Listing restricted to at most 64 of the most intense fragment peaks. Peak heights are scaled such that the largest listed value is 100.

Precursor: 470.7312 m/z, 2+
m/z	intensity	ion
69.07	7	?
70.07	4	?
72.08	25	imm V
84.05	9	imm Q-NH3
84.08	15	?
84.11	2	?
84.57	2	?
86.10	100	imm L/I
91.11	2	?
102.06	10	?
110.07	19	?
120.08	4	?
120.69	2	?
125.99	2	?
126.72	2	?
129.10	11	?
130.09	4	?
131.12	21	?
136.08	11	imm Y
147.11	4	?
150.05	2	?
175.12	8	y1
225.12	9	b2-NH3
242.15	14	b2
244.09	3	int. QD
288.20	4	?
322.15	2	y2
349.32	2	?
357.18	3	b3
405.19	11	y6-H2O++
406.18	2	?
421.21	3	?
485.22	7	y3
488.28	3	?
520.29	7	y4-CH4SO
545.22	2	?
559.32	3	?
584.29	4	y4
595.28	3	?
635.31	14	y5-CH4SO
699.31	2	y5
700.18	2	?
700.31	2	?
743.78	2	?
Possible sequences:
  IQDVYM(ox)R, almost certain
PTMs: oxidation on M6
Monoisotopic mass: 939.4484 Da
Taxon: Helicobacter pylori
Precursor neutral mass: 939.448 Da
Residues whose order the peaks leave open: I1-Q2

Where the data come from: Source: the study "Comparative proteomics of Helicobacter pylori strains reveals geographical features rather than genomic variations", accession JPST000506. Peptides were produced with trypsin as the protease.